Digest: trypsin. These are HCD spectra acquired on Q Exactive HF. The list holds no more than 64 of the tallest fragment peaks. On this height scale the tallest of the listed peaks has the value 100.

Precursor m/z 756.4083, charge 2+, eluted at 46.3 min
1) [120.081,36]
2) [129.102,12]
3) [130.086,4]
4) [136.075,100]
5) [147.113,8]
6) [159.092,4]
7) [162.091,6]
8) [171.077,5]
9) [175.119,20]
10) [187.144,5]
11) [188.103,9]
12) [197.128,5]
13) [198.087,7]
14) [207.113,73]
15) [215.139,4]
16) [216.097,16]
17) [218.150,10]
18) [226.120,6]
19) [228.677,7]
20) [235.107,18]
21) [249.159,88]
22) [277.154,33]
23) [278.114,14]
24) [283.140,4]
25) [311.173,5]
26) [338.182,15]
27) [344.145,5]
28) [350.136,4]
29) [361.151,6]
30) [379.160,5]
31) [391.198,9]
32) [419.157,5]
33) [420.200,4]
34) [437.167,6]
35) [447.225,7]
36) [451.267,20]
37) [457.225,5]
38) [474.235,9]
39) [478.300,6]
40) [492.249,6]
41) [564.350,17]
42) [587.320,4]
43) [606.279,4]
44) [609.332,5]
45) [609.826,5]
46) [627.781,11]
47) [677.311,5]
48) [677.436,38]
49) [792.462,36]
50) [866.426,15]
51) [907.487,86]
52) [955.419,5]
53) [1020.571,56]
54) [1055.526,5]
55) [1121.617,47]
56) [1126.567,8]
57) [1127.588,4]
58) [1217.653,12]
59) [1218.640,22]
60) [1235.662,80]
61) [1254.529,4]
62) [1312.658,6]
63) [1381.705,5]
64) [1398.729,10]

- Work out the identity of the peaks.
  y(1) 175.12 | y(2) 338.18 | y(3) 451.27 | y(4) 564.35 | y(5) 677.44 | y(6) 792.46 | y(7) 907.49 | y(8) 1020.57 | y(9) 1121.62 | y(10) 1235.66 | y(11) 1398.73 | b(2) 277.15 | b(3) 391.20 | b(4) 492.25 | y(10)-18 1217.65 | y(10)-17 1218.64 | y(10)-18^2 609.33 | y(10)-17^2 609.83 | y(11)-17 1381.71 | b(4)-18 474.24 | b(5)-18 587.32 | a(2) 249.16 | internal-TL-28 187.14 | internal-NT-28 188.10 | internal-TL-18 197.13 | internal-NT-18 198.09 | internal-TL 215.14 | internal-NT 216.10 | internal-YN 278.11 | internal-LDD 344.15 | internal-YNT-18 361.15 | internal-YNT 379.16 | internal-LDDL 457.23 | immonium Y 136.08

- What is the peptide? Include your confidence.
  LYNTLDDLLLYR [99%]

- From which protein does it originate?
  Olfactomedin 4 (A0A8D1XEM5), residues 285 to 296 (not unique: other genes encoding it, 23).

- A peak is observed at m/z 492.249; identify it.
  m/z 492.249 is assigned as b(4), that is, the first 4 residues (LYNT), charge 1+.

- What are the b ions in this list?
  b2, b3 and b4.

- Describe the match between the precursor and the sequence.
  The m/z calculates to 756.4088, so the error is -0.7 ppm.